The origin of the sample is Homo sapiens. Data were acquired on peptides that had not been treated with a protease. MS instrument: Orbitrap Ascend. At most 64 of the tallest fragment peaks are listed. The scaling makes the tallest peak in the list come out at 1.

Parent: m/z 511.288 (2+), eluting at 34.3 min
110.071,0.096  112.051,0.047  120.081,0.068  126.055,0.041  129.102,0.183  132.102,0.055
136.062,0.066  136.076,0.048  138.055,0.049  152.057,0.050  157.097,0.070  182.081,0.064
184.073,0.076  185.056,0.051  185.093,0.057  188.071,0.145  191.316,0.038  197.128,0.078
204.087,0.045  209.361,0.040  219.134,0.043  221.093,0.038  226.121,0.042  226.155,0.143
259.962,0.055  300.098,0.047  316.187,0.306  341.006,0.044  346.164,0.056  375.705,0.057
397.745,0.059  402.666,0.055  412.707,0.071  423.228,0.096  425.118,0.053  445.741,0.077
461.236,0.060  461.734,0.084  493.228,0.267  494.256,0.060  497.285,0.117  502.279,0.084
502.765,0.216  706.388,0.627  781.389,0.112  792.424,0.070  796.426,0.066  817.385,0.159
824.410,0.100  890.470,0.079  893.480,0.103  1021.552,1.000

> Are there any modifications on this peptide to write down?
None.

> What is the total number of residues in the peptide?
Residue count: 10.

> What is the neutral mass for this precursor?
The value is 1020.561 Da, the product of (m/z − 1.00728) and 2.

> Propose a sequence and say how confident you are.
* KPPPASQPSL 0.99

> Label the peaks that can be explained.
132.102 (y1 +L), 219.134 (y2 +S), 316.187 (y3 +P), 796.426 (y8), 893.480 (y9 +P), 226.155 (b2 +KP), 706.388 (b7), 890.470 (b9 +PS), 445.741 (b9 2+), 502.279 (precursor-H2O 2+)

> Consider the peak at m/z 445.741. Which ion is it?
m/z 445.741 is b9 2+: the first 9 residues (KPPPASQPS), charge 2+.

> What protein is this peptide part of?
Mediator of RNA polymerase II transcription subunit 25 (MED25, Q71SY5), residues 337 to 346.